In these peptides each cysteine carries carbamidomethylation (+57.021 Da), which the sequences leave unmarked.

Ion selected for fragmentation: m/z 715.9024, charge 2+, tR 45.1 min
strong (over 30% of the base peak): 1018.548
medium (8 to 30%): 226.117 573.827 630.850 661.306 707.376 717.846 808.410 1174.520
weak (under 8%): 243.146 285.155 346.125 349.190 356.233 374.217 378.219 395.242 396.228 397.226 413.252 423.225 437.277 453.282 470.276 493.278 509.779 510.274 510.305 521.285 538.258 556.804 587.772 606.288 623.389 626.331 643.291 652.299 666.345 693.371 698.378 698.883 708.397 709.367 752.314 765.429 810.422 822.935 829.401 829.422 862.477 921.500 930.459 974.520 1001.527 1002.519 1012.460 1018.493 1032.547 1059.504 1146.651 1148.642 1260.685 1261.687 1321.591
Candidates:
* GINKPITWFQAR (prob. 99%)
Mass error: +5.0 ppm
Matched intensity: 54%
Bond coverage: 7 of 11
Neutral mass: 1429.790 Da
Peak annotations: 243.146 internal-NK, 285.155 b(3), 356.233 internal-INK, 374.217 y(3), 395.242 b(4)-H2O, 396.228 b(4)-NH3, 413.252 b(4), 453.282 internal-INKP, 493.278 b(5)-NH3, 509.779 y(8)^2+, 510.305 b(5), 521.285 y(4), 573.827 y(9)^2+, 623.389 b(6), 630.850 y(10)^2+, 808.410 y(6), 921.500 y(7), 1001.527 y(8)-NH3, 1018.548 y(8), 1146.651 y(9), 1260.685 y(10), 1261.687 y(10) iso1

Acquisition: Organism(s): Adineta vaga. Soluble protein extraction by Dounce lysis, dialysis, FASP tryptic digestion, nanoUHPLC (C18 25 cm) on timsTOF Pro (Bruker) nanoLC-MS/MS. Experimental condition: material: whole animal soluble protein extract. Digest: trypsin. The data come from timsTOF Pro.